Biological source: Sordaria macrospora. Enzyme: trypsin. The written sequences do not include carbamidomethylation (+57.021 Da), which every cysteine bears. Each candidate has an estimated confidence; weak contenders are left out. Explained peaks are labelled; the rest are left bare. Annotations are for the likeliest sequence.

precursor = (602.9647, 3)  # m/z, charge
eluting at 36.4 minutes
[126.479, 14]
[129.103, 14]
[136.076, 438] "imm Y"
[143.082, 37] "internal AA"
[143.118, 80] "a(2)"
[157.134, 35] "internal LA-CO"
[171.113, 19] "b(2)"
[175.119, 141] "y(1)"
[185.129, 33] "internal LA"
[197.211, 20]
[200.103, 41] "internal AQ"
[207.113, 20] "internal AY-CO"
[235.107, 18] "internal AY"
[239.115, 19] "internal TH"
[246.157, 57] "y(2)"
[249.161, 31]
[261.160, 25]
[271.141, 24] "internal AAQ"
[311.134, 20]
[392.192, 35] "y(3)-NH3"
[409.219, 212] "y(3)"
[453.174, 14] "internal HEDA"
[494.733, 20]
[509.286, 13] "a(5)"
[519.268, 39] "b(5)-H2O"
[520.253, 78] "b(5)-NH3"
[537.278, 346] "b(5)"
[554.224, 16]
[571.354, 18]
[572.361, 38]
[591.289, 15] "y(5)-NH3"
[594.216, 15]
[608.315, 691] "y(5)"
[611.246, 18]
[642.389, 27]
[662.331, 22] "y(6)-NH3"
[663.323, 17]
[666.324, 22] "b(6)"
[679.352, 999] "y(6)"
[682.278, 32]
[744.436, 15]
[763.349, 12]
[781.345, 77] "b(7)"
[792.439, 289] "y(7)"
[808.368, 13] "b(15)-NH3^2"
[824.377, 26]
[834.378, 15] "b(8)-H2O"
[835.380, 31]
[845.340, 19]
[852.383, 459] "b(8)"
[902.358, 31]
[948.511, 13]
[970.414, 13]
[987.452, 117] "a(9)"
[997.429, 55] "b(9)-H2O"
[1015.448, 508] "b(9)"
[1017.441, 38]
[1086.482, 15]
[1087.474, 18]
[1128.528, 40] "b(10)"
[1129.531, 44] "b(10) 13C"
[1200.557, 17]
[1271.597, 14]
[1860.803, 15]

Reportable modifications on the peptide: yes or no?
Negative.

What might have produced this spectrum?
GIQTHEDAYLAAQYAR, probability 0.99

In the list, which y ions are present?
y1, y2, y3, y5, y6 and y7.

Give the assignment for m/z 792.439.
The ion observed at m/z 792.439 is y(7). It represents the last 7 residues (LAAQYAR), charge 1+.

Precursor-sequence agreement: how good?
The theoretical value, m/z 602.9638, yields a relative error of +1.4 ppm.